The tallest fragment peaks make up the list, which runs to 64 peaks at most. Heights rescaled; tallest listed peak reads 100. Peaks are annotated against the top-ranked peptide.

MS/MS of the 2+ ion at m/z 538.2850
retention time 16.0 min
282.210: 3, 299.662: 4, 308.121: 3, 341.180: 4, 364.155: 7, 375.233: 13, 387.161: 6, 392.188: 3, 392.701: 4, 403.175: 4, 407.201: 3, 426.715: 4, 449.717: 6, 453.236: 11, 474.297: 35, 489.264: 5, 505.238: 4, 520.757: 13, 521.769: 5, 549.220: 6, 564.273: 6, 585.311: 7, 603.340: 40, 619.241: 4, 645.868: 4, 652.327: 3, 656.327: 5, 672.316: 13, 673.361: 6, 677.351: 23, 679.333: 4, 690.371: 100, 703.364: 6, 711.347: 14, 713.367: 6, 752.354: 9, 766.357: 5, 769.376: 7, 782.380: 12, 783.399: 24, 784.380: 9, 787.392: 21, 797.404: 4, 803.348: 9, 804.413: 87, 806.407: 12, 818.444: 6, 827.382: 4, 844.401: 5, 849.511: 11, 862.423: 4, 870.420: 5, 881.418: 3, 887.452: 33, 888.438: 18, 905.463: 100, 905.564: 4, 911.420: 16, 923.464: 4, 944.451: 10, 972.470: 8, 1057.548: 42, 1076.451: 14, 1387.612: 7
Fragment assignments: 375.233 -> y3; 453.236 -> y8++; 474.297 -> y4; 603.340 -> y5; 673.361 -> y6-NH3; 690.371 -> y6; 787.392 -> y7-NH3; 797.404 -> b8-NH3; 804.413 -> y7; 887.452 -> y8-H2O; 888.438 -> y8-NH3; 905.463 -> y8
Likeliest peptide: GLTNSEVLSR
Confidence: almost certain
Modifications: none
Molecular formula: C44H78N14O17
Monoisotopic mass: 1074.5669 Da
Bonds covered: 6 of 9
Precursor neutral mass: 1074.555 Da
Order not fixed by the main ion series: G1-L2, L8-R10

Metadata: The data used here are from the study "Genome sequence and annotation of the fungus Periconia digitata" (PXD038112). Organism(s): Periconia digitata. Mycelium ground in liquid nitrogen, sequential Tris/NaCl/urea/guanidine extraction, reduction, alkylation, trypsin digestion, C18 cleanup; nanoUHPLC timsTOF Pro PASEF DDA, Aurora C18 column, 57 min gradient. Experimental condition: strain: Y3 (CNCM I-4278); material: mycelium. The sample was digested using trypsin. Instrument for these spectra: timsTOF Pro.